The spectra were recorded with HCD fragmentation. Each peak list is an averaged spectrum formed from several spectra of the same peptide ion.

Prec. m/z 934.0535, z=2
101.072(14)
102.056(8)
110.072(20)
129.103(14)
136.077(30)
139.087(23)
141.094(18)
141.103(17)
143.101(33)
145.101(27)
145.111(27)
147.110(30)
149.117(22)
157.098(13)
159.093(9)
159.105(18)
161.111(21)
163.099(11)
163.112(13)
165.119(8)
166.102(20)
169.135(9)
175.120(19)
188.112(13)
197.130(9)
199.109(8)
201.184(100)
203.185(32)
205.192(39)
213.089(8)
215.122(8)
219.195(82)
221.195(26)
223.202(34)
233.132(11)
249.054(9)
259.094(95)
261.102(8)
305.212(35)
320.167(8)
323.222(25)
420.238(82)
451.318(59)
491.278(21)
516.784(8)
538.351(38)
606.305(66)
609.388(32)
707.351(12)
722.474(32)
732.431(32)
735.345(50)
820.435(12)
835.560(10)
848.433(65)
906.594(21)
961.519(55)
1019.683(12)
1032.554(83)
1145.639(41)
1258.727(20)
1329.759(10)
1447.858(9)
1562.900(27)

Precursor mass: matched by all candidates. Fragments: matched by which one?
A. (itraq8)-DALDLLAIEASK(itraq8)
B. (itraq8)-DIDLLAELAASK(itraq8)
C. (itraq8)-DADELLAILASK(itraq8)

C ((itraq8)-DADELLAILASK(itraq8)).

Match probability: 99%
Labelled peaks: {"451.32": "y1", "538.35": "y2", "609.39": "y3", "722.47": "y4", "835.56": "y5", "906.59": "y6", "1019.68": "y7", "1447.86": "y11", "420.24": "b1", "491.28": "b2", "606.31": "b3", "735.35": "b4", "848.43": "b5", "961.52": "b6", "1032.55": "b7", "1145.64": "b8", "1258.73": "b9", "1329.76": "b10", "707.35": "a4", "820.44": "a5", "102.06": "imm. E", "305.21": "intact tag"}